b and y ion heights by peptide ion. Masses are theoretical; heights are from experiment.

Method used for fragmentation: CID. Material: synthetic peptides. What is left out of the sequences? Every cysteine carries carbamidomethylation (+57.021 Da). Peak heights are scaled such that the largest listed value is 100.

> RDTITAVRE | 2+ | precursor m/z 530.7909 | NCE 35
272.1353	28	b(2)
288.1610	3	y(5)++
304.1616	4	y(2)
329.6796	1	b(6)++
373.1830	4	b(3)
379.2138	4	b(7)++
403.2299	4	y(3)
452.7404	6	y(8)++
457.2643	100	b(8)++
474.2671	18	y(4)
486.2671	16	b(4)
575.3148	14	y(5)
587.3148	9	b(5)
658.3519	32	b(6)
688.3988	13	y(6)
757.4203	47	b(7)
789.4465	54	y(7)
904.4734	18	y(8)

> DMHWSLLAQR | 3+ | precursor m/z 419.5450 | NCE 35
175.1190	2	y(1)
187.6110	6	y(3)++
244.1530	35	y(4)++
300.6950	4	y(5)++
303.1775	21	y(2)
329.1261	2	b(5)++
374.2146	100	y(3)
384.1336	2	b(3)
385.6682	31	b(6)++
442.2102	44	b(7)++
477.7287	19	b(8)++
487.2987	48	y(4)
505.7802	4	y(8)++
541.7581	3	b(9)++
570.2130	1	b(4)
600.3828	2	y(5)
657.2449	6	b(5)
770.3290	27	b(6)
883.4131	4	b(7)

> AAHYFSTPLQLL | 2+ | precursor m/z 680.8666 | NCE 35
245.1860	6	y(2)
339.1557	4	b(6)++
373.2445	3	y(3)
486.3286	1	y(4)
494.7480	3	b(9)++
558.7773	27	b(10)++
583.3813	28	y(5)
590.2722	5	b(5)
615.3193	100	b(11)++
771.4611	2	y(7)
778.3519	21	b(7)
988.4887	8	b(9)
1116.5472	25	b(10)

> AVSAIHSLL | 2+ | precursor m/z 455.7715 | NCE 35
132.1019	5	y(1)
171.1128	23	b(2)
245.1860	2	y(2)
258.1448	5	b(3)
329.1819	3	b(4)
332.2180	1	y(3)
370.7187	13	y(7)++
390.2242	24	b(8)++
420.2529	2	y(8)++
442.2660	6	b(5)
469.2769	6	y(4)
579.3250	4	b(6)
582.3610	12	y(5)
653.3981	9	y(6)
666.3569	2	b(7)
740.4301	100	y(7)
779.4410	49	b(8)

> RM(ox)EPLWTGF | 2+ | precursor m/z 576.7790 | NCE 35
166.0863	10	y(1)
223.1077	22	y(2)
304.1438	2	b(2)
324.1554	51	y(3)
415.2049	5	b(6)++
433.1864	11	b(3)
465.7287	33	b(7)++
494.2395	88	b(8)++
510.2347	22	y(4)
530.2391	3	b(4)
643.3232	29	b(5)
720.3715	12	y(6)
829.4025	100	b(6)
849.4141	2	y(7)
930.4502	48	b(7)
987.4717	29	b(8)

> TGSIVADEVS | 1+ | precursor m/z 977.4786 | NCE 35
458.2609	3	b(5)
520.2249	1	y(5)
529.2980	3	b(6)
619.2933	5	y(6)
644.3250	8	b(7)
773.3676	23	b(8)
819.4094	2	y(8)
872.4360	100	b(9)

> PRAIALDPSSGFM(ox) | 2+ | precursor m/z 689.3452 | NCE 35
254.1611	1	b(2)
313.1216	4	y(2)
325.1983	1	b(3)
370.1431	3	y(3)
438.2823	7	b(4)
457.1751	6	y(4)
509.3195	6	b(5)
533.2880	3	b(11)++
544.2072	2	y(5)
606.8222	8	b(12)++
622.4035	30	b(6)
640.8188	2	y(12)++
641.2599	81	y(6)
737.4304	100	b(7)
756.2869	19	y(7)
834.4832	2	b(8)
869.3710	4	y(8)
921.5153	7	b(9)
940.4081	5	y(9)
1008.5472	5	b(10)
1065.5687	8	b(11)
1212.6372	13	b(12)

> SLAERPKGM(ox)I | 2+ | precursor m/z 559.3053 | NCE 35
201.1234	24	b(2)
272.1605	17	b(3)
327.6821	5	b(6)++
359.2074	34	y(6)++
401.2031	10	b(4)
423.7287	1	y(7)++
459.2473	33	y(8)++
493.7580	2	b(9)++
515.7893	4	y(9)++
654.3569	7	b(6)
717.4076	100	y(6)
782.4519	2	b(7)
846.4502	8	y(7)
917.4873	11	y(8)

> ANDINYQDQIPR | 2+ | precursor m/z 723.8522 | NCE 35
272.1717	84	y(2)
301.1143	24	b(3)
385.2558	27	y(3)
414.1983	14	b(4)
513.3143	18	y(4)
517.2567	3	y(8)++
528.2413	10	b(5)
573.7988	5	y(9)++
628.3413	41	y(5)
631.3122	9	y(10)++
688.3337	3	y(11)++
691.3046	15	b(6)
756.3999	50	y(6)
819.3632	11	b(7)
919.4632	45	y(7)
934.3901	11	b(8)
1033.5061	100	y(8)
1062.4487	16	b(9)
1146.5902	10	y(9)
1175.5327	76	b(10)
1261.6172	5	y(10)
1272.5854	2	b(11)

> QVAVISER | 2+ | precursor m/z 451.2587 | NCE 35
175.1190	1	y(1)
228.1343	8	b(2)
299.1714	3	b(3)
302.1767	2	y(5)++
304.1616	2	y(2)
337.6952	3	y(6)++
391.1936	40	y(3)
398.2398	3	b(4)
504.2776	100	y(4)
511.3239	1	b(5)
603.3461	8	y(5)
674.3832	23	y(6)

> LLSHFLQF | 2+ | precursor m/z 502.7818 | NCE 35
166.0863	54	y(1)
227.1754	8	b(2)
294.1448	11	y(2)
299.6710	7	b(5)++
314.2074	7	b(3)
346.1818	7	y(5)++
356.2130	7	b(6)++
389.6978	4	y(6)++
407.2289	55	y(3)
420.2423	96	b(7)++
446.2398	5	y(7)++
451.2664	14	b(4)
554.2973	1	y(4)
598.3348	9	b(5)
691.3562	16	y(5)
711.4188	30	b(6)
778.3882	13	y(6)
839.4774	100	b(7)
891.4723	2	y(7)

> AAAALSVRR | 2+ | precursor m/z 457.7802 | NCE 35
143.0815	16	b(2)
175.1190	100	y(1)
214.1186	49	b(3)
259.1639	8	y(4)++
285.1557	42	b(4)
315.7059	13	y(5)++
331.2201	10	y(2)
351.2245	37	y(6)++
370.7243	24	b(8)++
386.7430	66	y(7)++
398.2398	20	b(5)
422.2616	35	y(8)++
430.2885	53	y(3)
485.2718	4	b(6)
517.3205	43	y(4)
584.3402	3	b(7)
630.4045	27	y(5)
701.4417	9	y(6)
740.4413	82	b(8)
772.4788	6	y(7)